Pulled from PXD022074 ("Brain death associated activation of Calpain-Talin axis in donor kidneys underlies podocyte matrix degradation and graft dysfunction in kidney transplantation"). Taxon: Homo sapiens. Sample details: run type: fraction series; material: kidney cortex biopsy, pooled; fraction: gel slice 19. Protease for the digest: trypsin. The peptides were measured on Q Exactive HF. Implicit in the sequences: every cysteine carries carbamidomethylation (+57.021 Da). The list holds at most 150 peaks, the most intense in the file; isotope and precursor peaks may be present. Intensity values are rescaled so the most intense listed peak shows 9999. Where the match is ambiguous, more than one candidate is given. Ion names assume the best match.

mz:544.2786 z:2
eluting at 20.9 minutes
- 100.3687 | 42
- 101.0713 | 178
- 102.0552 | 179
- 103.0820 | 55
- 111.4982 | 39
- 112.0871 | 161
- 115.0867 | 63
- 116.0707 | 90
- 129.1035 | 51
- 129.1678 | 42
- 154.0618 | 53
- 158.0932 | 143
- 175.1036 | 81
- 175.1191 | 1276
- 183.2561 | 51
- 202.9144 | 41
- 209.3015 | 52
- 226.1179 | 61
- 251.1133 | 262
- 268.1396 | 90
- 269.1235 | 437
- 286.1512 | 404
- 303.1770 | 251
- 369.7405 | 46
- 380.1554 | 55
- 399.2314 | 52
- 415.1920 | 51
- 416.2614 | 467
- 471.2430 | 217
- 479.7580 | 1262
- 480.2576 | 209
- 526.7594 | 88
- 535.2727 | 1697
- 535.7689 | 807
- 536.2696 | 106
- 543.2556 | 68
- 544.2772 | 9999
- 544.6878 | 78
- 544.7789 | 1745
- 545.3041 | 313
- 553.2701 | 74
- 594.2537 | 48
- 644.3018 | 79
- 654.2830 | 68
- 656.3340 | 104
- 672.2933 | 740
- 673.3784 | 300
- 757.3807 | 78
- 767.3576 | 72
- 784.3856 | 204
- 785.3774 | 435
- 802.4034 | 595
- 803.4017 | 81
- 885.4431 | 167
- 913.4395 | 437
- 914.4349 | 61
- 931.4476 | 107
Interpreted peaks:
  101.0713 Imm-Q
  102.0552 a1
  112.0871 Imm-R-NH3
  158.0932 y1-NH3
  175.1191 y1
  268.1396 b2-H2O
  269.1235 b2-NH3
  286.1512 b2
  303.1770 y2
  399.2314 y3-NH3
  415.1920 b3
  416.2614 y3
  471.2430 y7-NH3^2
  479.7580 y7^2
  480.2576 y7^2 M+1
  535.2727 precursor-H2O^2
  543.2556 int(REQE)
  544.2772 precursor^2
  544.7789 precursor^2 M+1
  644.3018 a5
  654.2830 b5-H2O
  656.3340 y5-NH3
  672.2933 b5
  757.3807 a6
  784.3856 y6-H2O
  785.3774 b6
  802.4034 y6
  803.4017 y6 M+1
  885.4431 a7
  913.4395 b7
  914.4349 b7 M+1
Proposed peptide: EREQELQR
Conf.: 99%
Chemical formula: C43H74N16O17 | Theoretical neutral mass: 1086.5418 Da | Error: +0.8 ppm | Cleavages seen: 6 of 7 | Observed mass: 1086.543 Da | Order not fixed by the main ion series: Q4-E5